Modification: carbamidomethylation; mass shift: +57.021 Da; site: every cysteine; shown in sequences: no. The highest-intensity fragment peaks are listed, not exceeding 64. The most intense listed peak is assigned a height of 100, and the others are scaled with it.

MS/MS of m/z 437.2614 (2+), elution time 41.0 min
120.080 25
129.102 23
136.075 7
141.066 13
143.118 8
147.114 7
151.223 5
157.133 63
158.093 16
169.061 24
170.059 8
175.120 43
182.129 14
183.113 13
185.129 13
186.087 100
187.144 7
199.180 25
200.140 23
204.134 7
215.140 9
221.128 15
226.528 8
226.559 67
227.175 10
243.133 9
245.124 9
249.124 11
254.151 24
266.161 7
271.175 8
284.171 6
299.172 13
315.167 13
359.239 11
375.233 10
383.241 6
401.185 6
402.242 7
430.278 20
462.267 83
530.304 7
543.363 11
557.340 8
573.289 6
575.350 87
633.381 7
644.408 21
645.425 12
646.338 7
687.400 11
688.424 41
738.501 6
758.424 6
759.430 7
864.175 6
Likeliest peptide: ANILSISR - 99%
Modifications: none | Chemical formula: C37H68N12O12 | Theoretical neutral mass: 872.5080 Da | Mass error: +0.3 ppm | Explained intensity: 42% | Bond coverage: 5 of 7 | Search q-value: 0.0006 | Neutral mass: 872.508 Da
Peak labels:
158.093	a2
169.061	b2-17
175.120	y1
186.087	b2
199.180	internal IL-28
227.175	internal IL
245.124	y2-17
271.175	a3
299.172	b3
375.233	y3
462.267	y4
557.340	y5-18
575.350	y5

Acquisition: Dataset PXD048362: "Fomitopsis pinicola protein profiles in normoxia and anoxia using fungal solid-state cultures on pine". This one is from Fomitopsis pinicola. Cleaved with trypsin. Instrument of acquisition: Orbitrap Exploris 480.